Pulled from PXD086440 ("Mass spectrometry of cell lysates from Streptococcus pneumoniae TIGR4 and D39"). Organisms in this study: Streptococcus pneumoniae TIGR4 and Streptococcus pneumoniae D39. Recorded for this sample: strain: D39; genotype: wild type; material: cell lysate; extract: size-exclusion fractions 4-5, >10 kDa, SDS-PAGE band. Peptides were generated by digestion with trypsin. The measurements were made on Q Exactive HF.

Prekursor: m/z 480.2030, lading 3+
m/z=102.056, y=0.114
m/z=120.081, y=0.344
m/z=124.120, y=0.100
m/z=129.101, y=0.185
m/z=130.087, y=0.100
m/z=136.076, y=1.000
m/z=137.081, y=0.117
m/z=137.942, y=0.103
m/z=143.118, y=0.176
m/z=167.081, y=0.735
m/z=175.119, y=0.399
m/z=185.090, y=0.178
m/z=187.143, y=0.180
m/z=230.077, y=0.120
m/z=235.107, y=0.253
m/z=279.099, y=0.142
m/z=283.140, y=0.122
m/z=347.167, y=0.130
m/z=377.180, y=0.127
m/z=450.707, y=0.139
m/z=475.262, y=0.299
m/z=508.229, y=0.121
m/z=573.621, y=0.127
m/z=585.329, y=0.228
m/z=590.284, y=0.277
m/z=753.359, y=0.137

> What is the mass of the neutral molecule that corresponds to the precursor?
A neutral mass of 1437.587 Da follows from (m/z − 1.00728) × 3.

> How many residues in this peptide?
Its length is 11 residues.

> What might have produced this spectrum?
EMYDFYDKGDR
Reliability: very high

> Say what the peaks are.
y1 at 175.12; y3 at 347.17; y4 at 475.26; y5 at 590.28; y6 at 753.36; y6^2 at 377.18; y8^2 at 508.23; a1 at 102.06; internal YD at 279.10; immonium F at 120.08; immonium Y at 136.08

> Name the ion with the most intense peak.
The signal at m/z 136.076 is annotated immonium Y: the immonium ion of tyrosine.

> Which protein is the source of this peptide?
Histidine--tRNA ligase (hisS, Q04I50, Streptococcus pneumoniae), residues 64 to 74.

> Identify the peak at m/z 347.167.
The identity of the m/z 347.167 peak is y3: the last 3 residues (GDR), charge 1+.